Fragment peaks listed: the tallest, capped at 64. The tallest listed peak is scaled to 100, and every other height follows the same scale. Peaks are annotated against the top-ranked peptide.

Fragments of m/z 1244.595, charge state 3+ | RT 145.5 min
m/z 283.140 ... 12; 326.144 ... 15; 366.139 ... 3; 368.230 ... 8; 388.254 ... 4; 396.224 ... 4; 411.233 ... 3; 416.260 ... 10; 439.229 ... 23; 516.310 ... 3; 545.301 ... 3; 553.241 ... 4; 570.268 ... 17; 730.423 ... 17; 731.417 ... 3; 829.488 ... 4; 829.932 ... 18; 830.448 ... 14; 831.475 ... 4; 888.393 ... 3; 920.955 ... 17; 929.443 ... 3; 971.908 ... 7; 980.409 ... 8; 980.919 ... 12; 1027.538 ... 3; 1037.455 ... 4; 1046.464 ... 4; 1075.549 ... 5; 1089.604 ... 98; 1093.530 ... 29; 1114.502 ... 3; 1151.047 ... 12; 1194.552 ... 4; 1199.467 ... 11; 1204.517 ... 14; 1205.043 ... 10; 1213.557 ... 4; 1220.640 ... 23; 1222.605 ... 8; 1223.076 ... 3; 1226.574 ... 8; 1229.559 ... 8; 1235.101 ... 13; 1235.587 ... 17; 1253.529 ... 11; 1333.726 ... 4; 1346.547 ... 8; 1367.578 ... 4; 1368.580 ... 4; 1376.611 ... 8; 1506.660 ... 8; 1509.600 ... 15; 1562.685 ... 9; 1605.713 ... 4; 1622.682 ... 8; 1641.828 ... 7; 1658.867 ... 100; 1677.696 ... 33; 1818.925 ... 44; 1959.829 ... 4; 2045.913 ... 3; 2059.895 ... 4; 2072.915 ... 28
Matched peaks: 416.260 -> y4 | 730.423 -> y7 | 829.488 -> y8 | 1089.604 -> y10 | 545.301 -> y10 2+ | 1220.640 -> y11 | 1333.726 -> y12 | 1658.867 -> y15 | 829.932 -> y15 2+ | 1027.538 -> y19 2+ | 888.393 -> b8 | 1046.464 -> b10 | 1376.611 -> b13 | 1562.685 -> b15 | 1677.696 -> b16 | 1959.829 -> b19 | 980.409 -> b19 2+ | 2072.915 -> b20 | 1641.828 -> y15-NH3 | 971.908 -> b19-NH3 2+ | 283.140 -> a2 | 326.144 -> internal-PNN | 396.224 -> internal-PQGI | 439.229 -> internal-IPNN | 570.268 -> internal-PNNLM | 980.919 -> b19 2+ 13C
Likeliest peptide: YFNPTGAHASGC[Carbamidomethyl]IGEDPQGIPNNLMPYVSQVAIGR selected as M+1 - very likely
Formula: C163H248N46O51S2 | Intensity explained: 59% | From protein: UDP-glucose 4-epimerase (GALE, Q14376) | Location: 185-219 | Observed mass: 3730.763 Da (M+1 peak) | Order taken from the database: Y1-H8, A9-S10, G11-I13, G14-E15, P17-G19, P21-N23, P26-Y27, S29-V31, A32-R35

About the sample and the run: Taxon: Homo sapiens. Conditions of this sample: material: colon mucosal biopsy (sigmoid colon); clinical group: healthy; treatment: RNAlater; time: 0 min before stabilization; method: label-free nanoLC-MS/MS, Q Exactive Plus, positive HCD. Proteins were cut into peptides with trypsin. Fragmented using HCD.